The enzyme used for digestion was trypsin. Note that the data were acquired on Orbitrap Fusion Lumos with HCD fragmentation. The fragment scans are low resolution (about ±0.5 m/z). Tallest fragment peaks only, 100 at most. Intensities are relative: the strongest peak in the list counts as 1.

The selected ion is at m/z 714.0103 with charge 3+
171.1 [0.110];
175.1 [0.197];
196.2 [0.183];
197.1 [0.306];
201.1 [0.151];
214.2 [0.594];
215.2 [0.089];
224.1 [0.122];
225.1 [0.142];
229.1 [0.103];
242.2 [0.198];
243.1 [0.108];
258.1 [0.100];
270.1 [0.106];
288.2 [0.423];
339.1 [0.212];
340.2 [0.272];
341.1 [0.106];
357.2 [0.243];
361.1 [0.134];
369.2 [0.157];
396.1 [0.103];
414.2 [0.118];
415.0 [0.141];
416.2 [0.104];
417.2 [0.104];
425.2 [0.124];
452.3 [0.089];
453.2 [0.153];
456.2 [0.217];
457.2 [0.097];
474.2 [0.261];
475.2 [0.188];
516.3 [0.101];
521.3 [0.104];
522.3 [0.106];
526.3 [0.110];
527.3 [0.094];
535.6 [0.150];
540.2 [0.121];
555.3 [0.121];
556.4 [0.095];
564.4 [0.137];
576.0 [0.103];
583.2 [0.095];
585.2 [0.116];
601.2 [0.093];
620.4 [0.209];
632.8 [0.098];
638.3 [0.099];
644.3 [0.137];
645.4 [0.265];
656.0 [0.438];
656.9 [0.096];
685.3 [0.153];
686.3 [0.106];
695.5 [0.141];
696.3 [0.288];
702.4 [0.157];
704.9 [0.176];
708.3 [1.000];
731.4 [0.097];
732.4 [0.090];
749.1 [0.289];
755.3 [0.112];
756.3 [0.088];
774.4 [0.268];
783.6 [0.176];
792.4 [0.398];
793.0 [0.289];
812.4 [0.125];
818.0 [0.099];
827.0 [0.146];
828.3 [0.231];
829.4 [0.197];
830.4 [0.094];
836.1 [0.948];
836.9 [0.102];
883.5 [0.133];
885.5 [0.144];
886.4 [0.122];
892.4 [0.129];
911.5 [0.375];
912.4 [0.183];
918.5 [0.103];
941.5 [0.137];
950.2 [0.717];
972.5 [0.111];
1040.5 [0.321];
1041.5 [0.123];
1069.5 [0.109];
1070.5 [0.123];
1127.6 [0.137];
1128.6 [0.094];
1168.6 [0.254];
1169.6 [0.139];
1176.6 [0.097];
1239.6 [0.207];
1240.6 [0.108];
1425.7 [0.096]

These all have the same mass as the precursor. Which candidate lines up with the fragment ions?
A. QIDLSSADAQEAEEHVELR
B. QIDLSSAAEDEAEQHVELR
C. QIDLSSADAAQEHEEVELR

QIDLSSADAAQEHEEVELR, labeled C.

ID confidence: 0.99
Explained peaks:
m/z 175.1: y1
m/z 214.2: a2
m/z 224.1: b2-H2O
m/z 225.1: b2-NH3
m/z 242.2: b2
m/z 288.2: y2
m/z 339.1: b3-H2O
m/z 340.2: b3-NH3
m/z 357.2: b3
m/z 417.2: y3
m/z 452.3: b4-H2O
m/z 516.3: y4
m/z 540.2: b5-NH3
m/z 620.4: y10 2+
m/z 644.3: b6
m/z 645.4: y5
m/z 656.0: y11 2+
m/z 708.3: p-H2O 3+
m/z 749.1: y13 2+
m/z 774.4: y6
m/z 792.4: y14 2+
m/z 812.4: b8-H2O
m/z 836.1: y15 2+
m/z 892.4: y16 2+
m/z 911.5: y7
m/z 912.4: y7 isotope
m/z 950.2: y17 2+
m/z 972.5: b10
m/z 1040.5: y8
m/z 1041.5: y8 isotope
m/z 1168.6: y9
m/z 1169.6: y9 isotope
m/z 1239.6: y10
m/z 1240.6: y10 isotope
m/z 1425.7: y12